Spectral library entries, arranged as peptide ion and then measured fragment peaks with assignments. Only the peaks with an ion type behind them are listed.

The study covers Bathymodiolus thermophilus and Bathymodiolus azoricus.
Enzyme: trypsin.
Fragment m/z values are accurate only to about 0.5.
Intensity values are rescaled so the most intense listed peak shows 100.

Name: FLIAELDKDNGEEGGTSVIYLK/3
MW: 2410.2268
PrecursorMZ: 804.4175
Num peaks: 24
423.44 19 y3
536.34 21 y4
635.49 22 y5
673.61 46 b12++
687.49 19 b6
722.38 34 y6
737.89 49 b13++
766.50 33 b14++
795.22 26 b15++
823.40 17 y7
845.72 29 b16++
862.82 29 y16++
880.38 46 y8
881.44 16 y8 iso1
919.60 49 y17++
937.56 91 y9
984.12 34 y18++
994.97 37 b19++
1019.71 100 y19++
1048.62 16 y10-H2O
1066.75 63 y10
1076.27 81 y20++
1133.51 38 b21++
1345.72 14 b12
ID confidence: 99%

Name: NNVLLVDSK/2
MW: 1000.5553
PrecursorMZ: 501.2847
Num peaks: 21
212.15 4 b2-NH3
229.16 9 b2
234.24 3 y2
328.28 15 b3
349.25 6 y3
424.33 3 b4-NH3
448.35 7 y4
492.40 100 p-H2O++
554.32 3 b5
561.42 9 y5
636.44 4 b6-NH3
653.49 4 b6
674.47 31 y6
675.48 9 y6 iso1
751.47 20 b7-NH3
752.44 7 b7-NH3 iso1
768.51 3 b7
773.54 15 y7
774.56 7 y7 iso1
855.44 3 b8
887.49 4 y8
ID confidence: 99%

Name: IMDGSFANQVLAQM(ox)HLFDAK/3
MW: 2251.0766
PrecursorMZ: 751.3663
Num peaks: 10
730.27 2 y6
765.90 3 y13++
801.27 5 y14++
886.83 2 b16++
918.64 6 y16++
947.27 14 y17++ or b9-NH3
995.66 7 y18-H2O++
1004.68 100 y18++
1018.01 5 b18++
1069.89 7 y19++
ID confidence: 99%

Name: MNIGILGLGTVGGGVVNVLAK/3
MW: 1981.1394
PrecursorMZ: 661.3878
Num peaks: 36
218.14 10 y2
359.33 8 b3
457.52 12 y10++
485.82 8 b10++
512.31 16 b5-NH3
526.41 68 b11-H2O++ or y5-H2O
529.26 35 b5
530.31 7 b5 iso1
544.32 24 y5
545.24 6 y5 iso1
563.90 14 b12++
592.57 12 b13++
625.45 11 y6-H2O or b6-NH3
642.46 19 b6 or y14++
643.43 81 y6
644.47 25 y6 iso1
670.54 11 b15++
727.75 57 y16++
742.51 11 y7
743.58 6 y7 iso1
777.16 6 b17++
799.54 22 y8
800.59 10 y8 iso1
812.58 34 y18++ or b8
826.73 68 b18++
856.56 26 y9
857.54 14 y9 iso1
869.43 12 b9 or y19++
883.22 100 b19++
909.54 7 b20-H2O++
913.57 71 y10
914.62 26 y10 iso1
918.76 19 b20++
970.59 5 b10
1069.60 6 b11
1240.65 5 b14
ID confidence: 99%